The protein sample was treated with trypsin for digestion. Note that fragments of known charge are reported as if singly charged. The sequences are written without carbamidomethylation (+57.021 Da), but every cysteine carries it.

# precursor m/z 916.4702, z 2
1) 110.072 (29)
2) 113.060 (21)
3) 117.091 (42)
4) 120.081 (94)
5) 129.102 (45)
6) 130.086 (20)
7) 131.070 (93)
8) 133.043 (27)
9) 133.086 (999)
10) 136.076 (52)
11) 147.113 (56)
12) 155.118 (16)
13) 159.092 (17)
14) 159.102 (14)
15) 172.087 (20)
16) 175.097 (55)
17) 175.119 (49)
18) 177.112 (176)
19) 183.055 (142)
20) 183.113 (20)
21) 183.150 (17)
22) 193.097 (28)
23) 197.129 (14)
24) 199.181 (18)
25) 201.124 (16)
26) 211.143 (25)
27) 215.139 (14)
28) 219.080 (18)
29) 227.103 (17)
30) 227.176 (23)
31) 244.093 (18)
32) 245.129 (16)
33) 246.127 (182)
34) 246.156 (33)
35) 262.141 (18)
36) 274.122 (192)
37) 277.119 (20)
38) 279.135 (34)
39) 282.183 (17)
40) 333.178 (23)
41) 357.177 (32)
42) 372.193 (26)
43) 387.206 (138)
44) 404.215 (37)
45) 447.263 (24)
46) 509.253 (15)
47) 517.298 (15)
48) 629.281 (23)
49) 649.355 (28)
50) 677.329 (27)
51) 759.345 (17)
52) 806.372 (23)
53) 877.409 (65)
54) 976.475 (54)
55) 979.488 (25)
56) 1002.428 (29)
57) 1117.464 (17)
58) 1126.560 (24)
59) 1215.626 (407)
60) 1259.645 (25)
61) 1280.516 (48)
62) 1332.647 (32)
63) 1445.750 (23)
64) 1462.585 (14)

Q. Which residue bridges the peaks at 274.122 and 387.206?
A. Gap 113.084: leucine or isoleucine (L/I), residue mass 113.084.

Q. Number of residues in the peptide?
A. It has 16 residues.

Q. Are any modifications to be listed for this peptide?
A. No, none.

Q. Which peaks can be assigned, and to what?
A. y1+ 147.113 | y2+ 262.141 | y3+ 333.178 | y4+ 404.215 | y5+ 517.298 | y6+ 677.329 | y7+ 806.372 | y8+ 877.409 | y9+ 976.475 | y12+ 1332.647 | b2+ 274.122 | b3+ 387.206 | y1-H2O+ 129.102 | y1-NH3+ 130.086 | a1+ 133.043 | a2+ 246.127 | LDQ internal 357.177

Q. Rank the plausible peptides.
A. CLLLDQLVAECLAADK
Probability correct: 0.99
Other contenders: none

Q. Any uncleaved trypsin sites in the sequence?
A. There are none.

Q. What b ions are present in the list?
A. b2 and b3.

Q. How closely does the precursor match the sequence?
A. Error in ppm: +2.1 (calculated m/z 916.4683).

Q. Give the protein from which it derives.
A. Hemocytin (LOC118266761, A0A9R0E4B3, Spodoptera frugiperda), residues 3124 to 3139 (not unique: other genes encoding it, 1).